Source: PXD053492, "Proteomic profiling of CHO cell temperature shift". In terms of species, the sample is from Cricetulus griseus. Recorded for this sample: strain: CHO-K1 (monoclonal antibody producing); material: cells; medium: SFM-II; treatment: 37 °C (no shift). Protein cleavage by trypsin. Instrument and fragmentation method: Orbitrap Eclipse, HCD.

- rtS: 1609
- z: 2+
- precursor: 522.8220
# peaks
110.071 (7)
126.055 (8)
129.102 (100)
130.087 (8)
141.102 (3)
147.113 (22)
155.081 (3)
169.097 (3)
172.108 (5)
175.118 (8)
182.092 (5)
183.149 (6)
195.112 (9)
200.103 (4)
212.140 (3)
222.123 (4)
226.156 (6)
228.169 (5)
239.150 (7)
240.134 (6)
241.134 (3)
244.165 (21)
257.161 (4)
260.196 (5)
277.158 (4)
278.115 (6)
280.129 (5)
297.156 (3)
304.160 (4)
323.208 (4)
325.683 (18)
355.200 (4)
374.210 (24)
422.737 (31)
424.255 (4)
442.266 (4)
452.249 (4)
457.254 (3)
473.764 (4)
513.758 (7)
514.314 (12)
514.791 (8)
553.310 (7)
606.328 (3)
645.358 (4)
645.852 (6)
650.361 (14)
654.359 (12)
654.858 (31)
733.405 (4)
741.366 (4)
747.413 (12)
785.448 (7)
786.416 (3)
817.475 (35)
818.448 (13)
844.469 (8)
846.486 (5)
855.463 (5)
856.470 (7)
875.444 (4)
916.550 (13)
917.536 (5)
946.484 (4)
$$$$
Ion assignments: 129.102 [y(1)-H2O], 130.087 [y(1)-NH3], 147.113 [y(1)], 228.169 [b(2)], 260.196 [y(2)], 514.314 [prec-NH3++], 785.448 [b(8)], 817.475 [y(8)], 916.550 [y(9)]
Sequences that fit:
#1 KVSQTVAALK (prob. 0.90)
Mods: none
Calculated mass: 1043.6339 Da
Precursor error: -4.3 ppm
Share of listed intensity explained: 34%
Backbone bonds with an ion: 4 of 9
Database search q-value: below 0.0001
Precursor neutral mass: 1043.629 Da
Order taken from the database: S3-A8